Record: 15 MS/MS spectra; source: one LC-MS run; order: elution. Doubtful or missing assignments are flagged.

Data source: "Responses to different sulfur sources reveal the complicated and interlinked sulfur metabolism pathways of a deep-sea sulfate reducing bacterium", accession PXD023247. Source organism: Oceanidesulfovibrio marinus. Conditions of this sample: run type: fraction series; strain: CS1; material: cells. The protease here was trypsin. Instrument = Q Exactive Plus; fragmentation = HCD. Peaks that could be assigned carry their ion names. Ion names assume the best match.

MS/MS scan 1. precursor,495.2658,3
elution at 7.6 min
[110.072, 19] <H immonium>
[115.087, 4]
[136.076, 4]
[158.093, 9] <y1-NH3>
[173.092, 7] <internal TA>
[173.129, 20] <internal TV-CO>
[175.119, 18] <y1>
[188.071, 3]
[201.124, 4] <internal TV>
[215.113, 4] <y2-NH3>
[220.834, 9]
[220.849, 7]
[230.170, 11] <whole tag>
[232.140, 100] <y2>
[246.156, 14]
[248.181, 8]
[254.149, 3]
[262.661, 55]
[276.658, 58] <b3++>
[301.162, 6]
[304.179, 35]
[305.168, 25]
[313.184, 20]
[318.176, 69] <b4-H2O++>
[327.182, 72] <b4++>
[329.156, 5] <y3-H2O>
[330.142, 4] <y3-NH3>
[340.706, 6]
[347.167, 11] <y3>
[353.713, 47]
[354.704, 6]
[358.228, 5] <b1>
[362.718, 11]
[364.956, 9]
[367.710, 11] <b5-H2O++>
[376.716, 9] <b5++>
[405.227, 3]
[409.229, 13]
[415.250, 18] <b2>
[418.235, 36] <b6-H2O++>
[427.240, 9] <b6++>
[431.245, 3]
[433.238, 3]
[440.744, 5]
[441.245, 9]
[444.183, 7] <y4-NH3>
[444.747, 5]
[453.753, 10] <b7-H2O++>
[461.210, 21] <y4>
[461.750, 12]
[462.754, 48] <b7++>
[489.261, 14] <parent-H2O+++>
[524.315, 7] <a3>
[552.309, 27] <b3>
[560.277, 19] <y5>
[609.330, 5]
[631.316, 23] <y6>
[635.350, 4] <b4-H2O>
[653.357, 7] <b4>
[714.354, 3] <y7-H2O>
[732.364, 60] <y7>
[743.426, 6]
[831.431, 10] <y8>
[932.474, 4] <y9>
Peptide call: [TMT6plex]-QGHTVTAVNN[Deamidated]GR (almost certain, 99%)
Mass error: +0.9 ppm

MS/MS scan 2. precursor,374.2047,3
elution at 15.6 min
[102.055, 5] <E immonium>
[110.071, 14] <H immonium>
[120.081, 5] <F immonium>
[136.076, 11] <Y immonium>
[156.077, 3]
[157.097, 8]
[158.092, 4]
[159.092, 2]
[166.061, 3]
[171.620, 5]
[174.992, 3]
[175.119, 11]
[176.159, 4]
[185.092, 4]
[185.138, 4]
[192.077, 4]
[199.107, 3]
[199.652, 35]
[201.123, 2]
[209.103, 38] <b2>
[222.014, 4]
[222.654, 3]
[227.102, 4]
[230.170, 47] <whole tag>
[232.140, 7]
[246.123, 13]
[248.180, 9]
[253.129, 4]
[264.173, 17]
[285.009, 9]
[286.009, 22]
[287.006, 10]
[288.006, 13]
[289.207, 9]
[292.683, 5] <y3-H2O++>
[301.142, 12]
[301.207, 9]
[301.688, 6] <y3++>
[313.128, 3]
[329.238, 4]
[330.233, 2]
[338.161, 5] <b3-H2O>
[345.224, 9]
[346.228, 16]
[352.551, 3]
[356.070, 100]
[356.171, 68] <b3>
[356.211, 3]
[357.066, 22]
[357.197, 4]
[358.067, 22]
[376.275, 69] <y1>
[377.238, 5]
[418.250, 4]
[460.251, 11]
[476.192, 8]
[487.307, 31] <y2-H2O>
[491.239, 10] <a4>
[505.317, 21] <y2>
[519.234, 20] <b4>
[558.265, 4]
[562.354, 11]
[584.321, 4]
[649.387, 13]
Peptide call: AHFYPEK[TMT6plex] (almost certain, 98%)
Mass error: +0.6 ppm

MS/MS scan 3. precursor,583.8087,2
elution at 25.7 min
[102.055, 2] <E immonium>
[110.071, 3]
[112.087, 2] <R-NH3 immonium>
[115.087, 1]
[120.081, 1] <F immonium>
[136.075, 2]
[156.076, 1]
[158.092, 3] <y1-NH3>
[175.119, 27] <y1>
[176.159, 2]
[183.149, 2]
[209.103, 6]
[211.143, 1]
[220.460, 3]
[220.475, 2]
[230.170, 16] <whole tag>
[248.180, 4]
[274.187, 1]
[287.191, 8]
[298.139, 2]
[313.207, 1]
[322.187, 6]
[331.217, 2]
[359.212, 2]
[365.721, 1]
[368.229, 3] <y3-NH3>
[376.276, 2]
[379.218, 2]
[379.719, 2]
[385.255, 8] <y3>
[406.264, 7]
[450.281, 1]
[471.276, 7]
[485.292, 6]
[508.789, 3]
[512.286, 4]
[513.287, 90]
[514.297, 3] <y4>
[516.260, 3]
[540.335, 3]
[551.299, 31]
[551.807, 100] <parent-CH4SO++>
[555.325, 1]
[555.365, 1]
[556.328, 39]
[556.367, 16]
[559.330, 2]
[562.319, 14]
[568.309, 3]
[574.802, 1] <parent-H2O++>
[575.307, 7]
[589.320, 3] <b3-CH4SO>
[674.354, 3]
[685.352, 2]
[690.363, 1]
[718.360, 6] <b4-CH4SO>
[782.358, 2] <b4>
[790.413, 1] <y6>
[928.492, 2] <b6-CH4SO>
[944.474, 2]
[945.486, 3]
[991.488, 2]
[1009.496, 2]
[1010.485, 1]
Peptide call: [TMT6plex]-M[Oxidation]FEEPLR (more likely than not, 70%)

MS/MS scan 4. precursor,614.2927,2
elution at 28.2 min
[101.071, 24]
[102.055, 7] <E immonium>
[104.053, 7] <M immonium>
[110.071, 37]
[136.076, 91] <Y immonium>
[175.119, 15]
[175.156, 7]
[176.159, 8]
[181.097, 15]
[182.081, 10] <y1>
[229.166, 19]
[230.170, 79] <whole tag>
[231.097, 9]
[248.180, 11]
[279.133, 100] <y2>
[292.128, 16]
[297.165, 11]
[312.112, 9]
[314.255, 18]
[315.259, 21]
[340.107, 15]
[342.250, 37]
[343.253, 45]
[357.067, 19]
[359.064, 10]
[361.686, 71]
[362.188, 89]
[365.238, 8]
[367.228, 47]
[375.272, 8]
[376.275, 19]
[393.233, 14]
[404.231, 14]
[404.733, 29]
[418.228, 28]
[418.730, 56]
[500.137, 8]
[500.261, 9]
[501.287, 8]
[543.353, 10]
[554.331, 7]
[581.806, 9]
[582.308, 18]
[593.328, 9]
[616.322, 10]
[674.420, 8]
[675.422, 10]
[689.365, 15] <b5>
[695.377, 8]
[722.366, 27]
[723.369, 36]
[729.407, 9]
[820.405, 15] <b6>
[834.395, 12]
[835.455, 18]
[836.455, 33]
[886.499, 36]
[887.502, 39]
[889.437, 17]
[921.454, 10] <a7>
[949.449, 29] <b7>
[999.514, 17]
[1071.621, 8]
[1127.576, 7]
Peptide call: [TMT6plex]-VEGSSMEPY (about even, 45%)

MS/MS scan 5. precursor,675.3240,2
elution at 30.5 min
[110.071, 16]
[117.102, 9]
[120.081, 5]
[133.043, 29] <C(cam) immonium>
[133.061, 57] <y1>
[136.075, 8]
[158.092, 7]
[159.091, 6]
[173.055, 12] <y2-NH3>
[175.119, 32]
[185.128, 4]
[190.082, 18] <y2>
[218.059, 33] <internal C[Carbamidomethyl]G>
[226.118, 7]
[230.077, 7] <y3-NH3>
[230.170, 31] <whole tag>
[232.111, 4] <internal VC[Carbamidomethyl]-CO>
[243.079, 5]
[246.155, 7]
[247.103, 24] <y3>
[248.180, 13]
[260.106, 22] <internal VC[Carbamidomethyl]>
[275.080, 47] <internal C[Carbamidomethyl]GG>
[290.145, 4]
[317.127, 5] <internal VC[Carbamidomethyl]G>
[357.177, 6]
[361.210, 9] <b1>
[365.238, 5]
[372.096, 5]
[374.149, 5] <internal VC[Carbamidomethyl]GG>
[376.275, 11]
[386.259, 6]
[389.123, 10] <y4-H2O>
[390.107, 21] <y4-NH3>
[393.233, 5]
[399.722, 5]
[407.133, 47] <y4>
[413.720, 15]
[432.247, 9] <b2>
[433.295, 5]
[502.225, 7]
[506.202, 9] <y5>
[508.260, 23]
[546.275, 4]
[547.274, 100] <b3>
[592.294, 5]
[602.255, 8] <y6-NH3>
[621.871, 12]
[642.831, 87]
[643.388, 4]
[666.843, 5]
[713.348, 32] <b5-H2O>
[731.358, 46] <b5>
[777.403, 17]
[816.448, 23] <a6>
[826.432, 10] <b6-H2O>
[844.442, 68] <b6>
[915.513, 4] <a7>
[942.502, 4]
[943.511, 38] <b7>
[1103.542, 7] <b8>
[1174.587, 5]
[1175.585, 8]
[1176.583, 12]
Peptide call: [TMT6plex]-MADPSIVC[Carbamidomethyl]GGN (almost certain, 99%)
Mass error: +1.2 ppm

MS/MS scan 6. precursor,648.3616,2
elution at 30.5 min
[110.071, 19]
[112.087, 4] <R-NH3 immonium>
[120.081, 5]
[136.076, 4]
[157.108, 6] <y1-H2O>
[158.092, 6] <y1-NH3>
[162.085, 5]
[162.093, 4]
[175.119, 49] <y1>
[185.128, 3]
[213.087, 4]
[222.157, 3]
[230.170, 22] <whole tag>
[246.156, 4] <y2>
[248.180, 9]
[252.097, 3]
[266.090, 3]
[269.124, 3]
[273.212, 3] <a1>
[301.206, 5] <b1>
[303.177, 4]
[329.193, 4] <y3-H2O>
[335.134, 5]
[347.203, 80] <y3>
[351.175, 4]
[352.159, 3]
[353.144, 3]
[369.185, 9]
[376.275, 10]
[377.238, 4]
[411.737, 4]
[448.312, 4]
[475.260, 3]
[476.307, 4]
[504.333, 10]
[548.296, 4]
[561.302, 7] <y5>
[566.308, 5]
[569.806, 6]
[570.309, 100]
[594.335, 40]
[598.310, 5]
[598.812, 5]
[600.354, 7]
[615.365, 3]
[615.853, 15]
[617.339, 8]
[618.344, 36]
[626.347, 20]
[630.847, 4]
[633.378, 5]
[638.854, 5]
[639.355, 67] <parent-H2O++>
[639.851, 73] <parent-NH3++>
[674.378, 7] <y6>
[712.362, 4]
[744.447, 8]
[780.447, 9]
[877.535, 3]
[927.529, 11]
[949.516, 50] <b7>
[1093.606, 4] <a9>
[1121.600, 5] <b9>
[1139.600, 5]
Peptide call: [TMT6plex]-AVAEIVDTAR, carrying a sodium ion in place of a proton (+21.982 Da) at an undetermined site (highly likely, 90%)

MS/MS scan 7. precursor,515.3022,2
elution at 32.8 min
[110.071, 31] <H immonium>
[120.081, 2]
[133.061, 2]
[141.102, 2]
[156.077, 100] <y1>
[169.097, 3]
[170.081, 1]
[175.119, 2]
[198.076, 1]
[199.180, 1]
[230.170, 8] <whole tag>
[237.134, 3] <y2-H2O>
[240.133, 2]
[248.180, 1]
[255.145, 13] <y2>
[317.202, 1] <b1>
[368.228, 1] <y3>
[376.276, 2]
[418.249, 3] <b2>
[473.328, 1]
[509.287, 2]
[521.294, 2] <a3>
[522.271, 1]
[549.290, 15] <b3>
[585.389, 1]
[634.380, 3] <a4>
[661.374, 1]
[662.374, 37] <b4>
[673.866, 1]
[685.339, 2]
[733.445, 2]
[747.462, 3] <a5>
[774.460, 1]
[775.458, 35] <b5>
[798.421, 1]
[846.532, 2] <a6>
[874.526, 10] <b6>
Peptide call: [TMT6plex]-STMLLVH (almost certain, 99%)
Mass error: +0.7 ppm

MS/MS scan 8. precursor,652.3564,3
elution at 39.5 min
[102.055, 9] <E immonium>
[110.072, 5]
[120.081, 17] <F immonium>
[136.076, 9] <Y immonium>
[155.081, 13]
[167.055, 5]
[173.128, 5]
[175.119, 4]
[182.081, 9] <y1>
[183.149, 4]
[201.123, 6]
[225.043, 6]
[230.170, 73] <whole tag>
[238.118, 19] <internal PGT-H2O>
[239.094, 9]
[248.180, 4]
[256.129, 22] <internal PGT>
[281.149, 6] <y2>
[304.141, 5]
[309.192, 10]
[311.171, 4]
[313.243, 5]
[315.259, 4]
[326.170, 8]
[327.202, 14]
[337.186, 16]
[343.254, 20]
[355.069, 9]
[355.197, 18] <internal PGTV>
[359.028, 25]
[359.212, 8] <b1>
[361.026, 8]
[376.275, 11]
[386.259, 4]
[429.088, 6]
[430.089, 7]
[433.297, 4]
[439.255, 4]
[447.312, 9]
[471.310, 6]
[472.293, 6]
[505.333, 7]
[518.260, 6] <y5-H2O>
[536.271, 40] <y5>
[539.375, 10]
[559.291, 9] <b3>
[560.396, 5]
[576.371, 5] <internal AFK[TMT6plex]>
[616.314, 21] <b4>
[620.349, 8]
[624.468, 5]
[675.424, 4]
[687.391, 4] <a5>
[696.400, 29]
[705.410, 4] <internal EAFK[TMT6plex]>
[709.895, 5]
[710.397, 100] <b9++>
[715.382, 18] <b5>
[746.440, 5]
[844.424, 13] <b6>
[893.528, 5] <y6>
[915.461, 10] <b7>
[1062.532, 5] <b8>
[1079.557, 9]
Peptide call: [TMT6plex]-EAEGVEAFK[TMT6plex]PGTVY (almost certain, 99%)
Mass error: +1.0 ppm

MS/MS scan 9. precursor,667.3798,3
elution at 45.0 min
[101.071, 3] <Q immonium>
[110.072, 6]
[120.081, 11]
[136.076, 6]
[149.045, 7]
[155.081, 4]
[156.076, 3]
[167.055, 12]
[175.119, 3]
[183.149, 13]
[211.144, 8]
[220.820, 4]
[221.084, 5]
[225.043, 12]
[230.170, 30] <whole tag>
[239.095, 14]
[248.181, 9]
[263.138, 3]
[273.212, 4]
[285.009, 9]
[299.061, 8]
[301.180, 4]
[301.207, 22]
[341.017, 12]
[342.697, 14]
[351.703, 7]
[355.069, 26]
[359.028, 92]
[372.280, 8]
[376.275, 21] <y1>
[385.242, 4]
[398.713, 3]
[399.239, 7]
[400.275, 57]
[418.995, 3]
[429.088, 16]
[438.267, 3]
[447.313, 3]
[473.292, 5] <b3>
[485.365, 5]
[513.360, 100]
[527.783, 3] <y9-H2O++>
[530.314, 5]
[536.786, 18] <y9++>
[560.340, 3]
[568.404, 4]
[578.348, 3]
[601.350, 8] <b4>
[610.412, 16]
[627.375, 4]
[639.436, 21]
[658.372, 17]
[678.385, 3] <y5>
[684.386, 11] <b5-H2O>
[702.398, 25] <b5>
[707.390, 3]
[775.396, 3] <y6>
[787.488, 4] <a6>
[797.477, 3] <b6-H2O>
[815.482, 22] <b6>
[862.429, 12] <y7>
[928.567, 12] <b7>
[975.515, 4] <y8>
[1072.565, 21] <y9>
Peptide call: [TMT6plex]-GSVQTIIPLSD[Dehydrated]GGGMK[TMT6plex] (more likely than not, 70%) / [TMT6plex]-GSVQTIIPLS[Dehydrated]DGGGMK[TMT6plex] (less likely, 20%)
Too few site-determining ions to place the modification firmly.

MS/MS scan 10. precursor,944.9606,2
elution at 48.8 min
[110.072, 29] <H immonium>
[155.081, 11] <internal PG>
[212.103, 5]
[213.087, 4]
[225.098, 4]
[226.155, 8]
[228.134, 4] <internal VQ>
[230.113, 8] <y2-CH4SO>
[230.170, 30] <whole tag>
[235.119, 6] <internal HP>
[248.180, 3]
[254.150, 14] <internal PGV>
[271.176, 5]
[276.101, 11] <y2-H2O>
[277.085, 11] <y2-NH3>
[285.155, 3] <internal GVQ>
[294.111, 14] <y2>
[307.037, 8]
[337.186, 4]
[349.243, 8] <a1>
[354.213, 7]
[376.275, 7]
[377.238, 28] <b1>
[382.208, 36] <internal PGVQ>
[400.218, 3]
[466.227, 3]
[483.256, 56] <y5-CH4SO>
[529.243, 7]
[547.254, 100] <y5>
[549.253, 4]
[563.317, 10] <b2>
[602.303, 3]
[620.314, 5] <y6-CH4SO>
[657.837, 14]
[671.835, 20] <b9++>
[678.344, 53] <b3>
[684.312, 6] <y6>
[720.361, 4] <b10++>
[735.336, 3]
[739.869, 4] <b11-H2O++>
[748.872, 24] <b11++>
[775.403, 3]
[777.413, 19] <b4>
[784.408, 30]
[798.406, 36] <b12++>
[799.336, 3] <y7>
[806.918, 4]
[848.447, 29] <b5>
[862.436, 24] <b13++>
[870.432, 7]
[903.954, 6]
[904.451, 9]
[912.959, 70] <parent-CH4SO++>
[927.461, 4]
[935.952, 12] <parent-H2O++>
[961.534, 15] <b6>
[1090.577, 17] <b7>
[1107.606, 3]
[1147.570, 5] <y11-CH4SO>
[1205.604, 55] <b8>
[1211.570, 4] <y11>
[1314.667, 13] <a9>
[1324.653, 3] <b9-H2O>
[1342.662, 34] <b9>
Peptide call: [TMT6plex]-FWDVALEDHPGVQM[Oxidation] (almost certain, 99%)
Mass error: +2.0 ppm

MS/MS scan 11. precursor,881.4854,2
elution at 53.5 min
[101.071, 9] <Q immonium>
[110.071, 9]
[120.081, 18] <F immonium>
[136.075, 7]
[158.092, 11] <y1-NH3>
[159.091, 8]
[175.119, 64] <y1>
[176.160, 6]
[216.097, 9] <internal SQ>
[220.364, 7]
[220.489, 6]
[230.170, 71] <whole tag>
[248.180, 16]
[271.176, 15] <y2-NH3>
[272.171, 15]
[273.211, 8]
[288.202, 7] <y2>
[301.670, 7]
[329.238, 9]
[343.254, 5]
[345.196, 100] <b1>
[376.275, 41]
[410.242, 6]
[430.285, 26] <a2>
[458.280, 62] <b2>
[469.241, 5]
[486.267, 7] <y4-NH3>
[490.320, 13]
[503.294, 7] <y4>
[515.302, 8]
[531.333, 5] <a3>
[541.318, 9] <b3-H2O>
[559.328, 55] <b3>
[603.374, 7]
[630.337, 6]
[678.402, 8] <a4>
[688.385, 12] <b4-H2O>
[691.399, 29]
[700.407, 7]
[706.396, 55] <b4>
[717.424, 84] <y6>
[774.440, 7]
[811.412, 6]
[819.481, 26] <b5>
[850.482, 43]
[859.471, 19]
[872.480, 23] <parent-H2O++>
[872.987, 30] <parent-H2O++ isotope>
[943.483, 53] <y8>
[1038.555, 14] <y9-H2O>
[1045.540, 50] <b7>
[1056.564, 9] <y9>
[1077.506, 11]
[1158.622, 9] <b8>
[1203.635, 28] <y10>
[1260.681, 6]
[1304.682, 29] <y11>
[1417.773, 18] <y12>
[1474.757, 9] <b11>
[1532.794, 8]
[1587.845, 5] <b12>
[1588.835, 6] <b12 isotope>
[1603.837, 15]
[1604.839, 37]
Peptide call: [TMT6plex]-DLTFIED[Dehydrated]LTSQIR (about even, 55%) / [TMT6plex]-DLTFIE[Dehydrated]DLTSQIR (less likely, 35%)
Too few site-determining ions to place the modification firmly.

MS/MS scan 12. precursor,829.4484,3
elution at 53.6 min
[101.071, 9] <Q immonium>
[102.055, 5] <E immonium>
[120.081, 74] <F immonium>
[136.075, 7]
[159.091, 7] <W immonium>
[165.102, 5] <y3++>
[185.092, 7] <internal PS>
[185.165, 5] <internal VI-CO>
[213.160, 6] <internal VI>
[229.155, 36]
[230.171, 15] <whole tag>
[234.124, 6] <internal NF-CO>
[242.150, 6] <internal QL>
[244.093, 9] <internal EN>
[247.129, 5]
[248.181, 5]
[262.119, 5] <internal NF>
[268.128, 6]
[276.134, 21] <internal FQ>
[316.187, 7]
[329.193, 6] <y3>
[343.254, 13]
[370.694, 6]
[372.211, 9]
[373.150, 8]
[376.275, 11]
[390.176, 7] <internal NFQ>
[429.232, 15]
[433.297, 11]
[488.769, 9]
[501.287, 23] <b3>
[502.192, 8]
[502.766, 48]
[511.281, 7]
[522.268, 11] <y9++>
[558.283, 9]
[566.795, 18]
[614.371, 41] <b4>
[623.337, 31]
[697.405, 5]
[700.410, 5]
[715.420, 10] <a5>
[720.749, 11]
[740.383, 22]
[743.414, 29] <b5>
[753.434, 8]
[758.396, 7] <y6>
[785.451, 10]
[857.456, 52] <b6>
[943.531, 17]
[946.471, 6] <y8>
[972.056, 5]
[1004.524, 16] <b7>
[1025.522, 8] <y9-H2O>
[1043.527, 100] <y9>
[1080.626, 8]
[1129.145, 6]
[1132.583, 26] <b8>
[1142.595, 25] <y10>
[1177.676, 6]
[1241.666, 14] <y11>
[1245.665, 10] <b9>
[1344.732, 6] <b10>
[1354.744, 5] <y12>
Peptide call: [TMT6plex]-DGVIENFQLVVPSTW[Oxidation]NLGPR (more likely than not, 70%)

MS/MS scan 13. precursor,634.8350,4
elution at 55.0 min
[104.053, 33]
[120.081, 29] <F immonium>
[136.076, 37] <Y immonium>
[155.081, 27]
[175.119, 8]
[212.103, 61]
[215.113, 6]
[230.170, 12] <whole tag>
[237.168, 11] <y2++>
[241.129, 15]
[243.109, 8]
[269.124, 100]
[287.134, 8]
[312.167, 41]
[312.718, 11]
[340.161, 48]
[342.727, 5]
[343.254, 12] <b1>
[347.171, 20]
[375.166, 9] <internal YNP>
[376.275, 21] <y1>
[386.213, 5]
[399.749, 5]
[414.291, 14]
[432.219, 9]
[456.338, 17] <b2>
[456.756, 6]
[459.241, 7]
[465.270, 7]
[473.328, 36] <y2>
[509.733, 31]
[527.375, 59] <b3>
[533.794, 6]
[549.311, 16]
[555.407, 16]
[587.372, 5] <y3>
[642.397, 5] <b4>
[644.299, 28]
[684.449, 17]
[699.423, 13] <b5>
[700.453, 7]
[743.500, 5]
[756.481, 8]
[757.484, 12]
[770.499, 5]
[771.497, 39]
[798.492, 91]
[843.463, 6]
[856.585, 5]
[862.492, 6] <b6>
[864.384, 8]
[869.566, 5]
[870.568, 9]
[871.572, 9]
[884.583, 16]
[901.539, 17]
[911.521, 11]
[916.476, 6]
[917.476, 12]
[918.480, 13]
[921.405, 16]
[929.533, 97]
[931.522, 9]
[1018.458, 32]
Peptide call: [TMT6plex]-LLADGYSFNDGLFSGYNPK[TMT6plex] (almost certain, 99%)
Mass error: +2.3 ppm

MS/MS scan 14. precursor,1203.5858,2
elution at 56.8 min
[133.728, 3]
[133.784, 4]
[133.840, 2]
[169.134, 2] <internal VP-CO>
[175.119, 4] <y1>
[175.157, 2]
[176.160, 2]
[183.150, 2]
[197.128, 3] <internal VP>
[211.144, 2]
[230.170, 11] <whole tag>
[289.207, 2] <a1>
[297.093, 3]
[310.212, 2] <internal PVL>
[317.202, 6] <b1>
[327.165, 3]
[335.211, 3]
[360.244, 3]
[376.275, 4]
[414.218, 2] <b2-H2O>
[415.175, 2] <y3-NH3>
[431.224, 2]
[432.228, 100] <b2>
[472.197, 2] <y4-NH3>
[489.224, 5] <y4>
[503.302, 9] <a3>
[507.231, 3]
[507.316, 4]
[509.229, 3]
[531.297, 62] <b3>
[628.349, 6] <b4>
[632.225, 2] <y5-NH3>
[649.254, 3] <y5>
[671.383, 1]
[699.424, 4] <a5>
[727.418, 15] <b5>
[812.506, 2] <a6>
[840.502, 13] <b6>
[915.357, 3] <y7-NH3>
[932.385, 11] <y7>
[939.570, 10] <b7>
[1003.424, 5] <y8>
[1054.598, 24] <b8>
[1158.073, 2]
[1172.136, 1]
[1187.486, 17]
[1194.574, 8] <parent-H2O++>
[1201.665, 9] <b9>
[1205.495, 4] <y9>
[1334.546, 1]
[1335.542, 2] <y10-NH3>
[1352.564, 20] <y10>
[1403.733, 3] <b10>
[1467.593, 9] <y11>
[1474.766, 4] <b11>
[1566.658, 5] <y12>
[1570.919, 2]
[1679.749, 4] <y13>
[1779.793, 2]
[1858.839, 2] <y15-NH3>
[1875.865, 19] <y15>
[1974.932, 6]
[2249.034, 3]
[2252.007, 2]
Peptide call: [TMT6plex]-SDVPVLVDFW[Oxidation]APWC[Carbamidomethyl]GPC[Carbamidomethyl]R (highly likely, 90%)
Mass error: +2.9 ppm

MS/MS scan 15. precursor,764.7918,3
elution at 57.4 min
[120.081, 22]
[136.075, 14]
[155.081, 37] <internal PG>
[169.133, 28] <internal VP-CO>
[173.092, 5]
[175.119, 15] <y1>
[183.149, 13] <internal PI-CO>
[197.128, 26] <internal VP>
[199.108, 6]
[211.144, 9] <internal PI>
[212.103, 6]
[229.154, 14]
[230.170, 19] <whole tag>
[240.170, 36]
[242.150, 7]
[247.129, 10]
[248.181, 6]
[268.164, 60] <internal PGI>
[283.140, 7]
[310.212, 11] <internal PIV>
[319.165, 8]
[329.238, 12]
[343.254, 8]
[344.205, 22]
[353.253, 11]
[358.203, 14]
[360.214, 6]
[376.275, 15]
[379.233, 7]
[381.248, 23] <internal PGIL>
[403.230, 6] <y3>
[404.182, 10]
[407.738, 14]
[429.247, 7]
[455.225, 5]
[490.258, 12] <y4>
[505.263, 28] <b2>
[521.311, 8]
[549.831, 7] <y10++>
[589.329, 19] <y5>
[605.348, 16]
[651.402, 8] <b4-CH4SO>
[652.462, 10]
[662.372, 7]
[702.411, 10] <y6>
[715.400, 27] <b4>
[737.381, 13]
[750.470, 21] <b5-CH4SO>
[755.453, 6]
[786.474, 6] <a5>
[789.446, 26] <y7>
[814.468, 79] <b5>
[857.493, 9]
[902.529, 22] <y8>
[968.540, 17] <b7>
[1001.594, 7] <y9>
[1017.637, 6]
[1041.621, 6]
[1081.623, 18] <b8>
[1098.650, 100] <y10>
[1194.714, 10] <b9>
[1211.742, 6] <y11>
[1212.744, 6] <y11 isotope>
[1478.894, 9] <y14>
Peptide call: [TMT6plex]-M[Oxidation]QPIVPGILPVLSLVSVER (almost certain, 99%)
Mass error: +2.0 ppm